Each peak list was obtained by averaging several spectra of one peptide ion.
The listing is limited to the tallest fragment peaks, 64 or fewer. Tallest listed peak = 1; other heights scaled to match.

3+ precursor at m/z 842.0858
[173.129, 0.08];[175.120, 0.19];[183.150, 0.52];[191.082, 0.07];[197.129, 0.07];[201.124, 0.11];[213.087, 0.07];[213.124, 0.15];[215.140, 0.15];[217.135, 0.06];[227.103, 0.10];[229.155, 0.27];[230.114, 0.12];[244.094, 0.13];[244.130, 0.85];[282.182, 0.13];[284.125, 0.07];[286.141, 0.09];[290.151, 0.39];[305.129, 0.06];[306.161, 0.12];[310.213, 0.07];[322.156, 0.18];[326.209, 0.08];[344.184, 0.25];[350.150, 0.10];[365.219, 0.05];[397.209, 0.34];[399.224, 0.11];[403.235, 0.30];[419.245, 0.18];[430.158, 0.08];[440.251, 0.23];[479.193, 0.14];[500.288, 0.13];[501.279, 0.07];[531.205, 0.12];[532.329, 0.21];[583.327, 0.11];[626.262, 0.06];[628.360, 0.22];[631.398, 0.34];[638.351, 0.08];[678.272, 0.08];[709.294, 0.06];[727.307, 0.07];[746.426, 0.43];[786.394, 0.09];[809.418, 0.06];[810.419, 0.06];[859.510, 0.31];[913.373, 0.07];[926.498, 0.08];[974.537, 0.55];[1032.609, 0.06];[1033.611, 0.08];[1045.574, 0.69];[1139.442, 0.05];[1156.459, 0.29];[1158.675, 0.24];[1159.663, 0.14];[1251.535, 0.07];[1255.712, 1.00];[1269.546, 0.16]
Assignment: WYEFTGEQDLPLADLDVILMR
Confidence: 99%
Other possibilities: none close
PTMs: none | Calculated monoisotopic mass: 2523.2356 Da | Matched intensity: 52% | Bonds covered: 16 of 20
Fragment assignments:
[173.129, 0.08] [unknown];[175.120, 0.19] [y1];[183.150, 0.52] [unknown];[191.082, 0.07] [unknown];[197.129, 0.07] [unknown];[201.124, 0.11] [unknown];[213.087, 0.07] [unknown];[213.124, 0.15] [unknown];[215.140, 0.15] [unknown];[217.135, 0.06] [unknown];[227.103, 0.10] [unknown];[229.155, 0.27] [unknown];[230.114, 0.12] [unknown];[244.094, 0.13] [internal QD];[244.130, 0.85] [unknown];[282.182, 0.13] [internal PLA];[284.125, 0.07] [unknown];[286.141, 0.09] [unknown];[290.151, 0.39] [unknown];[305.129, 0.06] [unknown];[306.161, 0.12] [y2];[310.213, 0.07] [unknown];[322.156, 0.18] [a2];[326.209, 0.08] [unknown];[344.184, 0.25] [unknown];[350.150, 0.10] [b2];[365.219, 0.05] [unknown];[397.209, 0.34] [internal PLAD];[399.224, 0.11] [unknown];[403.235, 0.30] [unknown];[419.245, 0.18] [y3];[430.158, 0.08] [internal GEQD];[440.251, 0.23] [unknown];[479.193, 0.14] [b3];[500.288, 0.13] [unknown];[501.279, 0.07] [unknown];[531.205, 0.12] [unknown];[532.329, 0.21] [y4];[583.327, 0.11] [unknown];[626.262, 0.06] [b4];[628.360, 0.22] [y11^2];[631.398, 0.34] [y5];[638.351, 0.08] [unknown];[678.272, 0.08] [unknown];[709.294, 0.06] [b5-18];[727.307, 0.07] [b5];[746.426, 0.43] [y6];[786.394, 0.09] [unknown];[809.418, 0.06] [unknown];[810.419, 0.06] [unknown];[859.510, 0.31] [y7];[913.373, 0.07] [b7];[926.498, 0.08] [unknown];[974.537, 0.55] [y8];[1032.609, 0.06] [unknown];[1033.611, 0.08] [unknown];[1045.574, 0.69] [y9];[1139.442, 0.05] [b9-17];[1156.459, 0.29] [b9];[1158.675, 0.24] [unknown];[1159.663, 0.14] [unknown];[1251.535, 0.07] [b10-18];[1255.712, 1.00] [y11];[1269.546, 0.16] [b10]

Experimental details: Origin (species): Escherichia coli. Fragmentation: HCD.